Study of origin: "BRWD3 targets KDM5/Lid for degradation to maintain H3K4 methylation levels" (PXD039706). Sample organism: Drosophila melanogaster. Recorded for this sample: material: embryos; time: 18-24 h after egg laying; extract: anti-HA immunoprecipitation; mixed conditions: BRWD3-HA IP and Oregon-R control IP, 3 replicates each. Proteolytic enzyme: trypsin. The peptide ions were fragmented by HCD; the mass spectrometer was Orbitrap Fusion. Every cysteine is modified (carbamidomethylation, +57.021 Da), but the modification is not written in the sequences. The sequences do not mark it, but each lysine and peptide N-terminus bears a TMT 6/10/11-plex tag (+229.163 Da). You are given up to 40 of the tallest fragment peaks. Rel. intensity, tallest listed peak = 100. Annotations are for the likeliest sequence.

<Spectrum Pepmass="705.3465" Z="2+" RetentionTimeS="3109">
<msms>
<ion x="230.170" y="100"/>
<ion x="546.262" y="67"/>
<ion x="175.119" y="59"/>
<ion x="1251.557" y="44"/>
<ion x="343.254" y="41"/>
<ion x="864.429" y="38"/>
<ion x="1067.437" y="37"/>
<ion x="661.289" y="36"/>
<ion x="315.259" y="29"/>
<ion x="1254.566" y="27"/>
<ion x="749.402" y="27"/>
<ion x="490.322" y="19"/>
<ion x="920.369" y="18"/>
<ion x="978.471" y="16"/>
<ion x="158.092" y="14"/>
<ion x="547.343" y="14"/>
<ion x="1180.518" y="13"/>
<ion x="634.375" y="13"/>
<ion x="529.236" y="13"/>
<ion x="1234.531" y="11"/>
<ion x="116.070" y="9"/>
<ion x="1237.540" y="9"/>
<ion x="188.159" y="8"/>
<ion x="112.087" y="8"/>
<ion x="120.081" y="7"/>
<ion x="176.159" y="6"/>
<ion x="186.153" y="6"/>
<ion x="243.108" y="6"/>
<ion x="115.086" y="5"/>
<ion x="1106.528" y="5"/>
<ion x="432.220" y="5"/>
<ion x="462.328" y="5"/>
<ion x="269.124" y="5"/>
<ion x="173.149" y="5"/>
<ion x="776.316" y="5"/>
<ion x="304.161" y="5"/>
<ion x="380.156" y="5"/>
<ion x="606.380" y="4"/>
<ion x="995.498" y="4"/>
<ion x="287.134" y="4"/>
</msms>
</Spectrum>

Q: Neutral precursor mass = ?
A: 1408.678 Da, i.e. (m/z − 1.00728) × 2.

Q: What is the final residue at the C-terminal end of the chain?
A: That is arginine (R).

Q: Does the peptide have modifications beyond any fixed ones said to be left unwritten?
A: Nope.

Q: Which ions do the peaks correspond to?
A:
175.12 y1
304.16 y2
432.22 y3
546.26 y4
661.29 y5
776.32 y6
920.37 y8
1067.44 y9
343.25 b1
490.32 b2
547.34 b3
634.38 b4
749.40 b5
864.43 b6
978.47 b7
1106.53 b8
158.09 y1-NH3
287.13 y2-NH3
529.24 y4-NH3
315.26 a1
462.33 a2
606.38 a4
243.11 internal NQ
112.09 immonium R-NH3
120.08 immonium F
230.17 cleaved tag

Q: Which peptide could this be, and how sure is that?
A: LFGSDDNQER (confidence 0.99)

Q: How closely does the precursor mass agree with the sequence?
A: The theoretical value, m/z 705.3466, yields a relative error of -0.1 ppm.

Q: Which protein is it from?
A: Terribly reduced optic lobes, isoform BD (trol, A0ACD4DAU3), residues 131 to 140.

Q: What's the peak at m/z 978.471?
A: Assignment for m/z 978.471: b7, i.e. the first 7 residues (LFGSDDN), charge 1+.

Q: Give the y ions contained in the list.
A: y1, y2, y3, y4, y5, y6, y8 and y9.